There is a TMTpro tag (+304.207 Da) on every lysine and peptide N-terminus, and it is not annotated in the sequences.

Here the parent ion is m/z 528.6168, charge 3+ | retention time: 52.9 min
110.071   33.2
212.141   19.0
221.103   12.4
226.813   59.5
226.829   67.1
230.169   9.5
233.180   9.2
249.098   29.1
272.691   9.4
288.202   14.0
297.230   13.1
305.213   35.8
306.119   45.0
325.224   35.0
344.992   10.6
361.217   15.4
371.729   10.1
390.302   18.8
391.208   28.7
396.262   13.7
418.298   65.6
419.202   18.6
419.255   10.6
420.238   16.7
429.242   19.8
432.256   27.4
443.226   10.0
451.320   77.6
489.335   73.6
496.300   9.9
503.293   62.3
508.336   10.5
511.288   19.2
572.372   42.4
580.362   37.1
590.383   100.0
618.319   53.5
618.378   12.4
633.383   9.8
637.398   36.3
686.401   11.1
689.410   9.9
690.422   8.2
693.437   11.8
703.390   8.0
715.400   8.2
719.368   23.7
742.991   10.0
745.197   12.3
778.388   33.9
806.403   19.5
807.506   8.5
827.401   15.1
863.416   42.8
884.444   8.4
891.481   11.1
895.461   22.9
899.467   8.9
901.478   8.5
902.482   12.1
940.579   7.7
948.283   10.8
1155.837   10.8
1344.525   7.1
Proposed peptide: IATMGSTDAASVR
Posterior probability: 0.99
Mods: only the fixed ones | Theoretical neutral mass: 1582.8309 Da | Matched intensity: 38% | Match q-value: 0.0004 | Neutral mass: 1582.829 Da | Stretches of unproven order: S11-R13
Peaks accounted for: cleaved tag 305.213, y3 361.217, a1 390.302, b1 418.298, y4 432.256, b2 489.335, y5 503.293, b3-H2O 572.372, b3 590.383, y6 618.319, y7 719.368, y8 806.403, y9 863.416

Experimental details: Digestion: trypsin. Instrument = Orbitrap Fusion Lumos.